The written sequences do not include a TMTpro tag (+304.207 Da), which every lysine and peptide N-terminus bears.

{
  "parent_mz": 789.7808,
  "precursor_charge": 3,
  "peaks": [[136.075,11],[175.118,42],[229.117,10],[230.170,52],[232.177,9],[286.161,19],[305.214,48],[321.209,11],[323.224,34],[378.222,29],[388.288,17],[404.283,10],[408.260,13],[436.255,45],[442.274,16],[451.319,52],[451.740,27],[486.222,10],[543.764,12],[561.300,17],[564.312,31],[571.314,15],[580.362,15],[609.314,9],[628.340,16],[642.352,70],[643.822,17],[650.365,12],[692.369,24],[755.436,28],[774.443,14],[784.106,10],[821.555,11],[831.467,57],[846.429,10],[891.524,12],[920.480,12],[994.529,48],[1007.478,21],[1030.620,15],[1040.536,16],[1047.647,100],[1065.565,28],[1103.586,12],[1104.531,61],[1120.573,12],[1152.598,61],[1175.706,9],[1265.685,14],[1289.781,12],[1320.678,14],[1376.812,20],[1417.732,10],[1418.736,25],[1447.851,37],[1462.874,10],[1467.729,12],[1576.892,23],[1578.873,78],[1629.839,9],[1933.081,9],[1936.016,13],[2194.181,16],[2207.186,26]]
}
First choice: MQQVEASLQ(+0.98)PETLRK - moderate
Observed mass: 2366.321 Da
Marked peaks: 305.21 (cleaved tag), 408.26 (a1), 436.26 (b1), 451.32 (y1), 564.31 (b2), 692.37 (b3), 784.11 (parent-17(3+)), 821.56 (y4), 920.48 (b5), 1030.62 (y6-17), 1047.65 (y6), 1289.78 (y8), 1320.68 (b9), 1376.81 (y9), 1417.73 (b10), 1447.85 (y10), 1576.89 (y11)

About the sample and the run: Organism of origin: Mus musculus. Experimental condition: strain: C57BL/6J; genotype: wild type; mixed in run: ages 6, 15, 24 and 30 months. The enzyme used for digestion was trypsin. Instrument of acquisition: Orbitrap Fusion Lumos.